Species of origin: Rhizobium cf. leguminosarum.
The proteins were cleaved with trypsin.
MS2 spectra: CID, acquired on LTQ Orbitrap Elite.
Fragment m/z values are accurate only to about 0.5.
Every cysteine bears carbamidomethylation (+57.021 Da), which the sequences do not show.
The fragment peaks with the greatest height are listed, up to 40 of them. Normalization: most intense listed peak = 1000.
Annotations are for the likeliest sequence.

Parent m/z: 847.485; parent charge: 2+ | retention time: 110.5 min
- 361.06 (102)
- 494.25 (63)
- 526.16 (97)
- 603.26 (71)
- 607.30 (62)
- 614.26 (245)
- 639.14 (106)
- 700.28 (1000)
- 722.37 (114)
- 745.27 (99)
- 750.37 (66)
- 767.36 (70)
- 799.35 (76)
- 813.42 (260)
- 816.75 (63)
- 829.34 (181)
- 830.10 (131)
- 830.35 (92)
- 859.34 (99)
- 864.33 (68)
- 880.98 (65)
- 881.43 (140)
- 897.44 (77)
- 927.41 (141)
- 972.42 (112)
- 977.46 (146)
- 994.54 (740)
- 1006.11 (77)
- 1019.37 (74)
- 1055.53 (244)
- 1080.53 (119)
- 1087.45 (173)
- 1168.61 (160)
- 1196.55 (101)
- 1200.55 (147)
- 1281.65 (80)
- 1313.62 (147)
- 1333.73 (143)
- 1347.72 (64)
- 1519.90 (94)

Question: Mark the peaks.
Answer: y2 (361.06), b5 (526.16), y4 (603.26), y5 (700.28), b7-NH3 (750.37), b7 (767.36), y6 (813.42), b8-NH3 (864.33), b8 (881.43), y7 (927.41), b9-NH3 (977.46), b9 (994.54), y8 (1055.53), y9 (1168.61), y10 (1281.65), b12 (1333.73), b13 (1519.90)

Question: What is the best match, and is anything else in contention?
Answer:
#1 ADLLLLQNIPLEWR | 99%